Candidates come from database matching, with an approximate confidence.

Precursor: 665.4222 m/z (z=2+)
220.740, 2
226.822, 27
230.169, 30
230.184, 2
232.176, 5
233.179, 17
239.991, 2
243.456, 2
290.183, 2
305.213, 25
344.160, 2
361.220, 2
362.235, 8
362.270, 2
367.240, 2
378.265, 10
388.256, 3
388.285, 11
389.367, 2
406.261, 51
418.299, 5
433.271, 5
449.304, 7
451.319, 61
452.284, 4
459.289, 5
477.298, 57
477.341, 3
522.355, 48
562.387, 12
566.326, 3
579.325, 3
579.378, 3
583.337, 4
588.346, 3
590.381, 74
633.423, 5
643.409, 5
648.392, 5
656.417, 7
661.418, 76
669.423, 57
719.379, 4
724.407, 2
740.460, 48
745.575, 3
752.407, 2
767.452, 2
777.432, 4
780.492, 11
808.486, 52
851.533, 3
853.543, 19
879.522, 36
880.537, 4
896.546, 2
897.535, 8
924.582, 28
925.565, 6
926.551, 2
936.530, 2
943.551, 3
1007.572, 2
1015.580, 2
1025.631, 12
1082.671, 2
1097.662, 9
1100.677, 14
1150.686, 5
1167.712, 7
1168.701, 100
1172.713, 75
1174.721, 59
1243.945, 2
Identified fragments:
305.213 → intact tag
378.265 → a1
406.261 → b1
449.304 → a2
451.319 → y1
459.289 → b2-H2O
477.298 → b2
522.355 → y2
562.387 → a3
590.381 → b3
633.423 → a4
643.409 → b4-H2O
656.417 → precursor-H2O²⁺
661.418 → b4
669.423 → y3
740.460 → y4
780.492 → a5
808.486 → b5
851.533 → a6
853.543 → y5
879.522 → b6
924.582 → y6
Best hit: (tmtpro)-TALAFAK(tmtpro), almost certain
Precursor mass error: -1.1 ppm | Explained intensity: 59% | Backbone bonds with an ion: 6 of 6 | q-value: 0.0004 | Protein: SAM-dependent methyltransferase (Bd3292, Q6MI77) | Position in protein: 297-303 | Organism: Bdellovibrio bacteriovorus

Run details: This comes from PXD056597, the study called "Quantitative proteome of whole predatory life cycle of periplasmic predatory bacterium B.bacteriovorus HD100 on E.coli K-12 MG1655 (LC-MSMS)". The sample was sourced from Bdellovibrio bacteriovorus HD100. Sample details: strain: HD100 and K-12 MG1655; material: cell pellet; genotype: wild type; medium: Ca/HEPES buffer. Protease: trypsin. The instrument was Orbitrap Fusion Lumos.